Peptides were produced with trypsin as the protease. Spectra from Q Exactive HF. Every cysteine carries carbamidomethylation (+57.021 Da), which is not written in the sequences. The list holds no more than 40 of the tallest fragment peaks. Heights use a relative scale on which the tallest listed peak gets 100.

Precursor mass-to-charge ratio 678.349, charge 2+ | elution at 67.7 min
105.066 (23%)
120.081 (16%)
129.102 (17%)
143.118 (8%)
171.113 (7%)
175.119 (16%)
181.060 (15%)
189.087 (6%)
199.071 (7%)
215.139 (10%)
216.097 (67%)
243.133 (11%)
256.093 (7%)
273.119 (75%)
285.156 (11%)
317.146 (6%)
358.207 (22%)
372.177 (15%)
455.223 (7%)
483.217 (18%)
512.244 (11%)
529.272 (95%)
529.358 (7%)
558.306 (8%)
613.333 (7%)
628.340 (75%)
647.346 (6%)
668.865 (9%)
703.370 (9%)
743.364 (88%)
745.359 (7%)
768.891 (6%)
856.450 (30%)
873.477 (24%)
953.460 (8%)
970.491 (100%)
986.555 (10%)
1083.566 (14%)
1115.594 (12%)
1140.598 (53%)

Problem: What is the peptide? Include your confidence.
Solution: SQGINIDVPQER, probability 0.99

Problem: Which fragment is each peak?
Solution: {"175.119": "y1", "529.272": "y4", "628.340": "y5", "743.364": "y6", "856.450": "y7", "970.491": "y8", "1140.598": "y10", "216.097": "b2", "273.119": "b3", "613.333": "b6", "512.244": "y4-NH3", "953.460": "y8-NH3", "199.071": "b2-NH3", "256.093": "b3-NH3", "483.217": "b5-NH3", "143.118": "int. GI-CO", "171.113": "int. GI", "285.156": "int. GIN"}

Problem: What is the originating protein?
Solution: Hydrolase (BATR1942_03200, A0ABM5LUK3), residues 157 to 168.